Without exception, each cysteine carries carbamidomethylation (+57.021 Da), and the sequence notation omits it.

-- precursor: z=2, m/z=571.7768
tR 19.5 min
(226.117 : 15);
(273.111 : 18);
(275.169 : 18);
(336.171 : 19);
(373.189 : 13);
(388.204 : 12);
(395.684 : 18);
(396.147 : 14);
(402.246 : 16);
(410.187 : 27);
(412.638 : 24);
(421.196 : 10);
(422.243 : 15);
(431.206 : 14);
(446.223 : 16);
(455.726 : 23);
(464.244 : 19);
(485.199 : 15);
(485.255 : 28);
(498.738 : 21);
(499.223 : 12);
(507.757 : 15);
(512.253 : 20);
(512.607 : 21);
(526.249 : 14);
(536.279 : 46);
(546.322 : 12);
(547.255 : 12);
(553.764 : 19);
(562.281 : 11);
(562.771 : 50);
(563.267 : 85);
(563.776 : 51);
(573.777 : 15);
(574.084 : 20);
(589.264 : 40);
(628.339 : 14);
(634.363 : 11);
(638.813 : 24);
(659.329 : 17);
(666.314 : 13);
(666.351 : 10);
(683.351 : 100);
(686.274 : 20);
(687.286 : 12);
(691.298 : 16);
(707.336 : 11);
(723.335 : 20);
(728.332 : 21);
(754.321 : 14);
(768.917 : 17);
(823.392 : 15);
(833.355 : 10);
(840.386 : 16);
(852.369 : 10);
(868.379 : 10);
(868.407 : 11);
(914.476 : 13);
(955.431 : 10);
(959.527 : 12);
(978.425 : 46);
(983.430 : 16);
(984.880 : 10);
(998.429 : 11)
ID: ESDKFNFQK, probability 95%
Mods: none | Elemental formula: C51H75N13O17 | Theoretical neutral mass: 1141.5404 Da | Intensity explained: 35% | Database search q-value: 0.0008
Interpreted peaks:
683.351,y5+
563.267,precursor-NH3++
562.771,precursor-H2O++
536.279,y4+
978.425,b8-H2O+
589.264,b5-H2O+
498.738,y8-NH3++
275.169,y2+
840.386,a7+
422.243,y3+
666.314,y5-NH3+
868.379,b7+

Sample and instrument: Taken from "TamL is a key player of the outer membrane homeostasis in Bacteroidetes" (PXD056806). Species sampled: Flavobacterium johnsoniae. Recorded for this sample: medium: CYE medium. The digesting enzyme was trypsin. MS/MS acquired on timsTOF Pro.